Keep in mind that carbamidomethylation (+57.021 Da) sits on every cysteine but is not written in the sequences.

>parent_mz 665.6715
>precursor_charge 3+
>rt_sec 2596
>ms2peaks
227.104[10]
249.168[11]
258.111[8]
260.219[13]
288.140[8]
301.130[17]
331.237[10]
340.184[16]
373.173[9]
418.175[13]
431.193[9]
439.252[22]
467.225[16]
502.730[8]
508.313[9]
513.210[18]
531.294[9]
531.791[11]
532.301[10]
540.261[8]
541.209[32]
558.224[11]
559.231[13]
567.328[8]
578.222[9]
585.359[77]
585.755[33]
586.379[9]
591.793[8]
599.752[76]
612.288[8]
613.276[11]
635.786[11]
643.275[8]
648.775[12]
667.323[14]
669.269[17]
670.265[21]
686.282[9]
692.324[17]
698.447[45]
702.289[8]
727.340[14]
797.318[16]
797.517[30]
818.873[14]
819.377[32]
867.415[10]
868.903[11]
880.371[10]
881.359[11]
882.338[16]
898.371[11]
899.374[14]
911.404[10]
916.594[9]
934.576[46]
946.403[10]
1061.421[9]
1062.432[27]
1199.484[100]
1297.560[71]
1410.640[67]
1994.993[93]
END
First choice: (-17.03)-QYEHQQTYHVIPEVIK
ID confidence: very strong, 99%
Formula: C92H135N23O27; Mass error: +1.4 ppm; Intensity explained: 51%; Observed mass: 1993.993 Da; Stretches of unproven order: Q1-E3, P12-E13, V14-K16
Ions assigned: 585.36: y5, 698.45: y6, 797.52: y7, 934.58: y8, 531.29: y13+++, 541.21: b4, 669.27: b5, 797.32: b6, 898.37: b7, 1061.42: b8, 599.75: b9++, 1297.56: b10, 1410.64: b11, 818.87: b13++, 880.37: b7-H2O, 881.36: b7-NH3, 513.21: a4, 1994.99: precursor, 227.10: internal-PE, 301.13: internal-YH

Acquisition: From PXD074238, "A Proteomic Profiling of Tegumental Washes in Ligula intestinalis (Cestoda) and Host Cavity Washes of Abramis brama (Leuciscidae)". Washes in PBS with protease inhibitors; SDS lysis, TCEP reduction, chloroacetamide alkylation, S-Trap trypsin digestion; nano-LC on Aurora C18 column, 70-min gradient; timsTOF Pro positive-mode DDA-PASEF. Sample conditions: extract: PBS wash with protease inhibitors. Digestion was done with trypsin. The instrument used was timsTOF Pro.